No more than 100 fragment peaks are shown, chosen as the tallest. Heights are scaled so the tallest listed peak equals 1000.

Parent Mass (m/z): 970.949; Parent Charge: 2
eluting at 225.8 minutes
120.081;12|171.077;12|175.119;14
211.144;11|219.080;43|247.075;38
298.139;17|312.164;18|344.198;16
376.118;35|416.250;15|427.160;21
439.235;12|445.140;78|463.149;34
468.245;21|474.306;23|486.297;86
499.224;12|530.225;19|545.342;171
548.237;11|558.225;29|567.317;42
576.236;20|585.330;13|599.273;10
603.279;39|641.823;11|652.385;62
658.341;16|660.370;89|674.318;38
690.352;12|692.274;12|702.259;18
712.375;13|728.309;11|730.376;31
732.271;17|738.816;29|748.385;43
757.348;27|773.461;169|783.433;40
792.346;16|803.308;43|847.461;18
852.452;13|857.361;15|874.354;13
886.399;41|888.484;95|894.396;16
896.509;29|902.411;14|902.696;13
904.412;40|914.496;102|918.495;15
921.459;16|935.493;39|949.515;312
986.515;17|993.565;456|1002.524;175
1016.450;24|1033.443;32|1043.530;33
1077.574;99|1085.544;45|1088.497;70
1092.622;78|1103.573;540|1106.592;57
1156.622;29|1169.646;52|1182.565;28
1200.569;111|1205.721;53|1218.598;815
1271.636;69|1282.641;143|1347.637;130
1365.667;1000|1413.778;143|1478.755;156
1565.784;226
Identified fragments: imm F at 120.08, y1 at 175.12, a2 at 219.08, b2 at 247.08, b3 at 376.12, b4-H2O at 445.14, b4 at 463.15, y4 at 474.31, y5 at 545.34, a5 at 548.24, b5-H2O at 558.23, b5 at 576.24, y6 at 660.37, y7 at 773.46, y8 at 888.48, y9 at 1002.52, y10 at 1103.57, y11 at 1218.60, y12 at 1365.67, y13 at 1478.76, y14 at 1565.78
Peptide: DMESLFDTNDLDASVIR
How sure: 0.99
Formula: C81H129N21O32S | Matched intensity: 54% | Bonds covered: 13 of 16 | Precursor neutral mass: 1939.883 Da | Residues the ladder does not order: D1-M2, S14-I16

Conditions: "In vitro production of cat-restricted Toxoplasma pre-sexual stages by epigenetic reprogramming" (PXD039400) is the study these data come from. Organisms in this study: Homo sapiens and Toxoplasma gondii RH. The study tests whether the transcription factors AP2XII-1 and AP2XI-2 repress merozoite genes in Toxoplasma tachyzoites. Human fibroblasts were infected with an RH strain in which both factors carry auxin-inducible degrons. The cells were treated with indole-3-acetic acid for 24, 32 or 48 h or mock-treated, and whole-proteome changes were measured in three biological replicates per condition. Protease for the digest: trypsin. The mass spectrometer was Q Exactive HF.